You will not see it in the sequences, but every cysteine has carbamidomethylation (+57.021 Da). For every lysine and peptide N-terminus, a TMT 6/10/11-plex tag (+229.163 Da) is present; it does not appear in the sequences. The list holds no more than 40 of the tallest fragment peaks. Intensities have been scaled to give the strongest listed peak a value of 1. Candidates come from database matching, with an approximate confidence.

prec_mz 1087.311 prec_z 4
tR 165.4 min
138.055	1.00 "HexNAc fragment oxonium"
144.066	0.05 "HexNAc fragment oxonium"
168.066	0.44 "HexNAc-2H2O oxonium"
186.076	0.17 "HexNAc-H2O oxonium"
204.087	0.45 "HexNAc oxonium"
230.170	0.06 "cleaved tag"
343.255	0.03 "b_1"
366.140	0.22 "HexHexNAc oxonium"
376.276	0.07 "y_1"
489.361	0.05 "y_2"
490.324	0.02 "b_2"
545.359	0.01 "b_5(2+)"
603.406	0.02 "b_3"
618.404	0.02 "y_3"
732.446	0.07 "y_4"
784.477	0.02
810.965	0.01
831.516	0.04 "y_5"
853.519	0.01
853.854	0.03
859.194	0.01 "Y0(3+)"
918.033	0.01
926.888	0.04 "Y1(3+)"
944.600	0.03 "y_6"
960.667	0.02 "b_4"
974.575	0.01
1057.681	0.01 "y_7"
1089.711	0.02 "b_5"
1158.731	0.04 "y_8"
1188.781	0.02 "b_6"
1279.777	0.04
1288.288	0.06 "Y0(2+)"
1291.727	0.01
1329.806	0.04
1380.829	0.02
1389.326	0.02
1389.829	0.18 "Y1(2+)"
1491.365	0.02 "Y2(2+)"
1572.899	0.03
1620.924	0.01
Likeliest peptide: IFLKEVNDTLLVNELK carrying about 1769 Da of N-glycan of unsettled composition, taking the precursor as the M+2 isotope peak [0.90]
Observed mass: 4345.215 Da

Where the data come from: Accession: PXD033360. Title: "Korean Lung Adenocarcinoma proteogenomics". The sample was taken from Homo sapiens. Protease: trypsin. MS/MS on Q Exactive, fragmentation by HCD.